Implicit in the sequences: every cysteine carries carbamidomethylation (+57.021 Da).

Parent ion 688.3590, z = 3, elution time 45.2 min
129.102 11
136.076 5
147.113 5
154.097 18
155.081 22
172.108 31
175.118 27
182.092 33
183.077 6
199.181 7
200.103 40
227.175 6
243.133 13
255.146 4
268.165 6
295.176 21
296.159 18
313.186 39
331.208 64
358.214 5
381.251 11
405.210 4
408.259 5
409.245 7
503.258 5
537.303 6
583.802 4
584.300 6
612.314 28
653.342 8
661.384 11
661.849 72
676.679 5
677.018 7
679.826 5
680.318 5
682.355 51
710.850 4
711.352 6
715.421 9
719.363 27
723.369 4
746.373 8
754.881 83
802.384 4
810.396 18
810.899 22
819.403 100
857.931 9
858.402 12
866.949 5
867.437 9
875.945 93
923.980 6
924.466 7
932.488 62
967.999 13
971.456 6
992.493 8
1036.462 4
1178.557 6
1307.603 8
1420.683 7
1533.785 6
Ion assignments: 175.118 y1, 331.208 y3, 715.421 y6, 358.214 y6²⁺, 583.802 y10²⁺, 612.314 y11²⁺, 661.849 y12²⁺, 719.363 y13²⁺, 754.881 y14²⁺, 819.403 y15²⁺, 875.945 y16²⁺, 584.300 y16³⁺, 932.488 y17²⁺, 967.999 y18²⁺, 200.103 b2, 313.186 b3, 653.342 y12-NH3²⁺, 1420.683 y13-NH3, 710.850 y13-NH3²⁺, 746.373 y14-NH3²⁺, 810.396 y15-H2O²⁺, 867.437 y16-NH3²⁺, 923.980 y17-NH3²⁺, 182.092 b2-H2O, 183.077 b2-NH3, 295.176 b3-H2O, 296.159 b3-NH3, 408.259 b4-H2O, 409.245 b4-NH3, 537.303 b5-H2O, 723.369 b7-H2O, 857.931 b16-H2O²⁺, 172.108 a2, 682.355 precursor-H2O³⁺, 199.181 LL-CO internal, 227.175 LL internal, 243.133 LE internal, 711.352 y13-NH3²⁺ M+1, 810.899 y15-H2O²⁺ M+1
Possible peptides:
1. QALLEADVGAHQDRIDGVR 99%
Mods: none
Chemical formula: C86H143N29O30
Precursor error: -0.2 ppm
Intensity explained: 84%
Bonds covered: 12 of 18
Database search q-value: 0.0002
Measured neutral mass: 2062.055 Da
Order taken from the database: A10-D13, R14-D16, G17-V18

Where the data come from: The protease here was trypsin. The data come from Q Exactive HF.